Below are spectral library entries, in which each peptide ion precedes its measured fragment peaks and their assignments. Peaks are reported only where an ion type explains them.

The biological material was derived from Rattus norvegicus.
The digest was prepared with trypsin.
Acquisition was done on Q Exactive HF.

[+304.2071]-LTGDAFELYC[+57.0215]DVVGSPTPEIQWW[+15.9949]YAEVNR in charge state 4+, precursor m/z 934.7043
• 120.081	62 (Imm-F)
• 136.076	33 (Imm-Y)
• 159.092	14 (Imm-W)
• 175.119	13 (y1)
• 199.108	13 (PT internal)
• 227.103	20 (PE internal)
• 276.065	14 (C[+57.0215]D internal)
• 277.120	10 (FE internal)
• 305.215	13 (intact tag)
• 340.186	10 (PEI internal)
• 418.298	12 (b1)
• 439.128	15 (YC[+57.0215]D internal)
• 468.246	9 (PEIQ internal)
• 588.309	12 (y5)
• 691.394	29 (b4)
• 751.373	19 (y6)
• 762.425	100 (b5)
• 909.500	41 (b6)
• 953.447	22 (y7)
• 1038.542	90 (b7)
• 1139.527	27 (y8)
• 1151.627	43 (b8)
• 1267.588	19 (y9)
• 1314.689	9 (b9)
• 1380.665	10 (y10)
• 1606.763	23 (y12)
Certainty: good

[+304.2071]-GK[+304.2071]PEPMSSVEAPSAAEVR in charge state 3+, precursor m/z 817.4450
• 175.119	22 (y1)
• 274.187	34 (y2)
• 305.214	11 (intact tag)
• 729.388	58 (y7)
• 766.542	11 (a2)
• 794.537	33 (b2)
• 800.425	58 (y8)
• 929.467	48 (y9)
• 992.637	11 (a4)
• 1020.632	73 (b4)
• 1028.536	20 (y10)
• 1115.568	31 (y11)
• 1202.599	44 (y12)
• 1220.729	13 (a6)
• 1248.725	28 (b6)
• 1335.756	19 (b7)
• 1404.779	20 (b8-H2O)
• 1422.789	30 (b8)
• 1430.693	100 (y14)
• 1493.864	9 (a9)
• 1521.858	21 (b9)
• 1650.899	54 (b10)
• 1656.788	83 (y16)
• 1721.935	43 (b11)
Certainty: firm

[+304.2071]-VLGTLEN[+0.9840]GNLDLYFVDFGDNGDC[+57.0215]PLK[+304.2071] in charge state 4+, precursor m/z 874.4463
• 120.081	30 (Imm-F)
• 136.076	17 (Imm-Y)
• 287.099	7 (N[+0.9840]GN internal)
• 305.214	10 (intact tag)
• 404.283	26 (b1)
• 451.320	73 (y1)
• 517.367	15 (b2)
• 564.404	21 (y2)
• 574.388	12 (b3)
• 657.426	16 (b4-H2O)
• 661.457	100 (y3)
• 675.436	46 (b4)
• 770.509	13 (b5-H2O)
• 788.520	38 (b5)
• 821.487	27 (y4)
• 917.563	51 (b6)
• 1032.596	11 (b7)
• 1089.617	10 (b8)
• 1203.655	13 (b9)
• 1279.629	8 (y9)
• 1316.739	21 (b10)
• 1414.749	10 (b11-NH3)
• 1431.767	9 (b11)
Certainty: firm

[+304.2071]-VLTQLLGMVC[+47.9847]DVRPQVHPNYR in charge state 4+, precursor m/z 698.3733
• 110.071	13 (Imm-H)
• 136.076	17 (Imm-Y)
• 175.119	14 (y1)
• 256.177	9 (VR internal)
• 305.215	10 (intact tag)
• 371.204	10 (DVR internal)
• 404.283	29 (b1)
• 517.367	32 (b2)
• 522.198	19 (C[+47.9847]DVR internal)
• 549.278	45 (y4)
• 600.404	36 (b3-H2O)
• 618.414	22 (b3)
• 686.337	21 (y5)
• 728.463	21 (b4-H2O)
• 746.474	74 (b4)
• 859.558	34 (b5)
• 1010.517	100 (y8)
• 1149.591	9 (y9-NH3)
• 1166.618	62 (y9)
• 1265.687	63 (y10)
• 1380.713	53 (y11)
• 1531.708	20 (y12)
• 1818.836	18 (y15)
• 1931.907	12 (y16)
Certainty: good